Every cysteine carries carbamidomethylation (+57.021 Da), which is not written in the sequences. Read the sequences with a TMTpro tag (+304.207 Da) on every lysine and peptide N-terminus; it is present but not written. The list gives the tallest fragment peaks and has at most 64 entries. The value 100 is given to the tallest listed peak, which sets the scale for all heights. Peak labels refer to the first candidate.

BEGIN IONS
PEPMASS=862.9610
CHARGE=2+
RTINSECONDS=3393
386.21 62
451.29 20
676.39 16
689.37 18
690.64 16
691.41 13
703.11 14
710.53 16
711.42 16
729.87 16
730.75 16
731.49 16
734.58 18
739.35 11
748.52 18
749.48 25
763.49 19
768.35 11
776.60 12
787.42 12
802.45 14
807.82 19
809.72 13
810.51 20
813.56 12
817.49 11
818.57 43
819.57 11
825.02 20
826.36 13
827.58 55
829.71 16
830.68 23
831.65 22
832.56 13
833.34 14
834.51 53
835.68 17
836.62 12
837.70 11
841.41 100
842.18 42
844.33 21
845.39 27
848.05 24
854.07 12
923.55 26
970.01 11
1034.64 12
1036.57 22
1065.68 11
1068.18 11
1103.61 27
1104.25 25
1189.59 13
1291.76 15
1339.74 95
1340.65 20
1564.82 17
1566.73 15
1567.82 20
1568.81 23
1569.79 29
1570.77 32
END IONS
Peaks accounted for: y4 386.21, y7 689.37, y8 802.45, y12 1291.76, b3 711.42, b4 810.51, b5 923.55, b6 1036.57, b9 1339.74, precursor-H2O++ 854.07, b9 iso1 1340.65
Putative IDs: {"ENYVLLSTDGPGR": "98%"}
Modified residues: only the fixed ones
Elemental formula: C69[13C]7H122N18[15N]2O25
Calculated mass: 1723.9066 Da
Error: +0.5 ppm
Share of listed intensity explained: 22%
Backbone bonds with an ion: 6 of 12
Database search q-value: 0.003
Precursor neutral mass: 1723.907 Da
Order not fixed by the main ion series: N2-Y3, S7-D9, G10-R13

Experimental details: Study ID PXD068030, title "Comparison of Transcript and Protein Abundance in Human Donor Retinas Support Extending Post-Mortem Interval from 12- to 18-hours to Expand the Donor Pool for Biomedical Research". Taxonomy: Homo sapiens. Experimental condition: material: retina (macular punch inferior to fovea); mixed in multiplex: post-mortem interval 12 h and 18 h, 7 donors; fraction: high pH fraction 21% acetonitrile. Proteins were subjected to digestion with trypsin. The measurements used Orbitrap Eclipse as the mass spectrometer and CID for fragmentation. Fragment tolerance: 0.5 m/z.